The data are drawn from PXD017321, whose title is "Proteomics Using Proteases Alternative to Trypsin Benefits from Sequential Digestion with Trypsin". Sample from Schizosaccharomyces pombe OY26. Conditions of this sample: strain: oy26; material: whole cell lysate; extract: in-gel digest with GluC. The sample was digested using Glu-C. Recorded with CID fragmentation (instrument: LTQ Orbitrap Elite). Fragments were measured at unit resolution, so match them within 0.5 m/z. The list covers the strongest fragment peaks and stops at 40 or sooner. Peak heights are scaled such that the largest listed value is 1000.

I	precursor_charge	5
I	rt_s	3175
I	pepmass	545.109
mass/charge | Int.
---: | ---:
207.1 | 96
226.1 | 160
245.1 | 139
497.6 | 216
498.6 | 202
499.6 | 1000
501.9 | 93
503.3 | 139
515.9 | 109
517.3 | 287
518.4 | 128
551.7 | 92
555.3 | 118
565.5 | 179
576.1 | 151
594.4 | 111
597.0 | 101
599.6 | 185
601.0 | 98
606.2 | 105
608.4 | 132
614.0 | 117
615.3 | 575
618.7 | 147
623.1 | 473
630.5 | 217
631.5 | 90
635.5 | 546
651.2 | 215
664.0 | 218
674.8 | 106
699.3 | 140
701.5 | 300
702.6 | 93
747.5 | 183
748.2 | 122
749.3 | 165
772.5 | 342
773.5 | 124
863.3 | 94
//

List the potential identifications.
AYNKARPQTVVPKAAEPKAALNRVE
Reliability: 99%

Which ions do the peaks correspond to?
499.6 y9(2+)
615.3 b11(2+)
772.5 y7
701.5 y6
517.3 y4
630.5 y5
599.6 y11(2+)
747.5 y14(2+)
565.5 b10(2+)
749.3 y21(3+)
699.3 y13(2+)
518.4 y4 13C
773.5 y7 13C
515.9 b9(2+)
863.3 b16(2+)
702.6 y6 13C
631.5 y5 13C

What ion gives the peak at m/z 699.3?
The peak at m/z 699.3 comes from y13(2+), that is, the last 13 residues (KAAEPKAALNRVE), charge 2+.

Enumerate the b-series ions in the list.
b9, b10, b11 and b16.